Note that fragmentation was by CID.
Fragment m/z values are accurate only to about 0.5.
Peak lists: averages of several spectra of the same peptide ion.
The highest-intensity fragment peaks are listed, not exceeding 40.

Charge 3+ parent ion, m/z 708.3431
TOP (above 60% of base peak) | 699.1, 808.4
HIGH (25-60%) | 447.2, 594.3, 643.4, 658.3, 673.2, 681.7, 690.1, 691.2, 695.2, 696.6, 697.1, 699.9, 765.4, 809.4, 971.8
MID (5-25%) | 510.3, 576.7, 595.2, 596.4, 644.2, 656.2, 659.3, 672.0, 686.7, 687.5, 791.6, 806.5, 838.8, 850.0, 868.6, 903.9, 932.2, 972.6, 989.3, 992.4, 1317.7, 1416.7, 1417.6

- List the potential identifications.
  1. VPDNGLVIYC(cam)GEVIM(ox)EGNK	secure

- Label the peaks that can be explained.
  y4 = 447.2, y10++ = 576.7, y5 = 594.3, y5 isotope = 595.2, y11++ = 658.3, b7 = 695.2, b14++ = 765.4, b8-NH3 = 791.6, y7 = 806.5, b8 = 808.4, b8 isotope = 809.4, b15++ = 838.8, b16++ = 903.9, b17++ = 932.2, b18++ = 989.3, y9 = 992.4, b12 = 1317.7, b13 = 1416.7, b13 isotope = 1417.6

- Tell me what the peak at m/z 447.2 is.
  That peak, m/z 447.2, is y4: the last 4 residues (EGNK), charge 1+.

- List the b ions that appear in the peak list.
  b7, b8, b12, b13, b14, b15, b16, b17 and b18.

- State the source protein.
  Eukaryotic peptide chain release factor subunit 1 (sup45, P79063), residues 85 to 103.